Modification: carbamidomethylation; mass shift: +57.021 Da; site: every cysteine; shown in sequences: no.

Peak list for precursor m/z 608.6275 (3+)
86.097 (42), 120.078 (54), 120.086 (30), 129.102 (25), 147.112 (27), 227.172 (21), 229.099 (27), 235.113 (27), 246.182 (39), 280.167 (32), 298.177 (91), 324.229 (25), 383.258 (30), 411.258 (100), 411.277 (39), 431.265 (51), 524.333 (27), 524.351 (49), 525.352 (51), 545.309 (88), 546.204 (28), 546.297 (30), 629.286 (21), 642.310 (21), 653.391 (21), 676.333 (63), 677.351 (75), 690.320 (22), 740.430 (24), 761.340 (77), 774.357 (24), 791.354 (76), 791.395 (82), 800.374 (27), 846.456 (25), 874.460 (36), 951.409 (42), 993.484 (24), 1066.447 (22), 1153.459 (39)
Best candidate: SPLIIFSDCDMNNAVK (0.99)
Calculated monoisotopic mass: 1822.8594 Da; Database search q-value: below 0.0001
Interpreted peaks: y1 (147.112), y2 (246.182), y4 (431.265), y5 (545.309), y6 (676.333), y8 (951.409), y9 (1066.447), y10 (1153.459), b3 (298.177), b4 (411.258), b5 (524.351), y1-H2O (129.102), y7-NH3 (774.357), b3-H2O (280.167), b6-H2O (653.391), b7-H2O (740.430), int PLI (324.229), immonium L/I (86.097), immonium F (120.078)

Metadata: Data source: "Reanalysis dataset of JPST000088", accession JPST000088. Sample from Homo sapiens. Enzyme used for proteolysis: trypsin. Measured on TripleTOF 5600.